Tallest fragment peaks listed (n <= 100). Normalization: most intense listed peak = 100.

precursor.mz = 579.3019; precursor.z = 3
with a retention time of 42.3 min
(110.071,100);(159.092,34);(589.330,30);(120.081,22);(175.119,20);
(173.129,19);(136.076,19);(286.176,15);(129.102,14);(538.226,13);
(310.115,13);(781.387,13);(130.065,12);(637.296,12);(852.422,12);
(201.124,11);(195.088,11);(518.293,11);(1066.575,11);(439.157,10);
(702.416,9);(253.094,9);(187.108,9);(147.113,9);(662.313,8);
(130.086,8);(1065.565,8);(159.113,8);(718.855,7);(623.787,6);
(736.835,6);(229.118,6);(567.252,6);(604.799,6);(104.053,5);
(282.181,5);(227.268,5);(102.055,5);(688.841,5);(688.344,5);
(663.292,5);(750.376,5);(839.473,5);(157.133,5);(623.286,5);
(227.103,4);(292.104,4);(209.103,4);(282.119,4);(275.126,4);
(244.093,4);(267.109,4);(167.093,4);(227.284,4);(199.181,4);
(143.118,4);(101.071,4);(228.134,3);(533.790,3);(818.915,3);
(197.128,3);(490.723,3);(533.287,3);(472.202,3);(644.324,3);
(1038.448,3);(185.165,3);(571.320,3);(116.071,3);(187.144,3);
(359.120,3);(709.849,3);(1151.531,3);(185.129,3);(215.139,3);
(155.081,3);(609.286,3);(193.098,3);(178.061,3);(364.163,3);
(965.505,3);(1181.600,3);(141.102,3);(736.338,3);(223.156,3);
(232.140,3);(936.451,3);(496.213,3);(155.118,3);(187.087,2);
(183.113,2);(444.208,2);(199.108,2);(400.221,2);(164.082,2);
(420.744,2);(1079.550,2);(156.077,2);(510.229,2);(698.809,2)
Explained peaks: Imm-E at 102.055, Imm-H at 110.071, a(2) at 159.113, b(2) at 187.108, b(3)-H2O at 282.181, y(3) at 286.176, internal DEN at 359.120, internal AHDD at 439.157, internal LDEN at 472.202, internal HDDK at 496.213, y(11)++ at 604.799, y(6) at 644.324, y(12)++ at 662.313, y(13)-H2O++ at 709.849, y(13)++ at 718.855, y(7) at 781.387, y(15)++ at 818.915, y(8) at 852.422, y(9) at 965.505, y(10) at 1079.550
Ranked matches: {"VSILDENIAHDDKPGL": "confident"}
Formula: C75H122N20O27 | Precursor error: +2.9 ppm | Explained intensity: 30% | Neutral mass: 1734.884 Da | Termini: one end was not made by the enzyme

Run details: The enzyme used for digestion was trypsin. Precursors were fragmented using HCD.